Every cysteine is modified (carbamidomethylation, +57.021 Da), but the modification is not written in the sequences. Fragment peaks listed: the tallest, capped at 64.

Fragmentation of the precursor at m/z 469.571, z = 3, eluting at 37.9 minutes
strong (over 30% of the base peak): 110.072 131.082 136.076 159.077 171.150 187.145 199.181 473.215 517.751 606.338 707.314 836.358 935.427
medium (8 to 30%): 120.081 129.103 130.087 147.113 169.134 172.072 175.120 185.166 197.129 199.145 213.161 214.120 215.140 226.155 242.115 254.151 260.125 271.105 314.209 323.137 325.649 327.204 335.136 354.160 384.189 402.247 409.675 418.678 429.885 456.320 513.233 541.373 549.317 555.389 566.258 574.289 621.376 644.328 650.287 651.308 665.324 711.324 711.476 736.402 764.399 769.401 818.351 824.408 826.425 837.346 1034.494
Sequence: TGTIVVEGHELHD, near certain
Modified residues: none | Formula: C60H95N17O22 | Calculated mass: 1405.6838 Da | Bond coverage: 10 of 12 | Protein match: Isoleucine--tRNA ligase, cytoplasmic (IARS1, P41252) | Position in protein: 930-942 | Precursor neutral mass: 1405.691 Da | Order taken from the database: T1-G2, H12-D13
Explained peaks:
110.072 imm(H)
131.082 a2
159.077 b2
242.115 b3-H2O
260.125 b3
271.105 y2
314.209 internal TIV
325.649 y5++
354.160 y6++
384.189 y3
409.675 y7-H2O++
418.678 y7++
513.233 y4
517.751 y9++
574.289 y10++
644.328 y12-H2O++
650.287 y5
707.314 y6
818.351 y7-H2O
836.358 y7
935.427 y8
1034.494 y9

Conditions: The analysed material came from Homo sapiens. The data were collected using HCD fragmentation.